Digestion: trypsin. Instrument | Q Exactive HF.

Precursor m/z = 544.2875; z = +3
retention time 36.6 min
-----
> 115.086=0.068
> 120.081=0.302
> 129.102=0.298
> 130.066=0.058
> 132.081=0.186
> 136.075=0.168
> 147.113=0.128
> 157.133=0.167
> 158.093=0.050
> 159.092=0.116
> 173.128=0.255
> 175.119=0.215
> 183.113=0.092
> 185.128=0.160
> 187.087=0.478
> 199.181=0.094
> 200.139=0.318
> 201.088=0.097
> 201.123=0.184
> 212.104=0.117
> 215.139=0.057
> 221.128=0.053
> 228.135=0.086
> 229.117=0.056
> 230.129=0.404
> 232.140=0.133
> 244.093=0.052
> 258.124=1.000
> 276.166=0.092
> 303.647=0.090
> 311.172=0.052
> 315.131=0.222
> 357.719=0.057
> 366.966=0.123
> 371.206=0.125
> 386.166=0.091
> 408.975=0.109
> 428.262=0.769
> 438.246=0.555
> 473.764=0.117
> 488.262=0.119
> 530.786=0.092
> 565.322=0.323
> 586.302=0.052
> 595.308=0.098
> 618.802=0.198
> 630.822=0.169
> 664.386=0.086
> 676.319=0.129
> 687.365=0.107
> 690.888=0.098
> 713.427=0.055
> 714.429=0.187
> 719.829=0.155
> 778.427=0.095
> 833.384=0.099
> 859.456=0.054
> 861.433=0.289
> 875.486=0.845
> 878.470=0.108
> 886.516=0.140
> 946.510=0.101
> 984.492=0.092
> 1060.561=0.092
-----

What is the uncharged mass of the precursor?
1629.841 Da, obtained as 3 × (m/z − 1.00728).

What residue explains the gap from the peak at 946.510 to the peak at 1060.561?
Here the gap is 114.051, a match for asparagine (N) with its residue mass of 114.043.

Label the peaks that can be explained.
157.133 internal-LA-CO | 158.093 y1-NH3 | 159.092 Imm-W | 175.119 y1 | 185.128 internal-LA | 201.088 internal-AE | 212.104 internal-PN | 230.129 a2 | 232.140 y2 | 244.093 internal-EN | 258.124 b2 | 311.172 internal-PNV | 315.131 internal-AEN | 371.206 b3 | 386.166 internal-AENA | 428.262 y4 | 438.246 y8²⁺ | 473.764 y9²⁺ | 530.786 y10²⁺ | 565.322 y5 | 586.302 y11-H2O²⁺ | 595.308 y11²⁺ | 630.822 y12²⁺ | 664.386 y6 | 687.365 y13²⁺ | 778.427 y7 | 875.486 y8 | 946.510 y9 | 1060.561 y10

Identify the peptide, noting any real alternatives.
AWLAENAPNVHPVGR - 0.99

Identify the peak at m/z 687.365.
The ion y13²⁺ gives the peak at m/z 687.365; it corresponds to the last 13 residues (LAENAPNVHPVGR), charge 2+.

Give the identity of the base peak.
The annotation at m/z 258.124 is b2, which stands for the first 2 residues (AW), charge 1+.

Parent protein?
Adrenodoxin reductase (FRAAL2849, Q0RLW0), residues 430 to 444.

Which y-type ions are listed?
y1, y2, y4, y5, y6, y7, y8, y9, y10, y11, y12 and y13.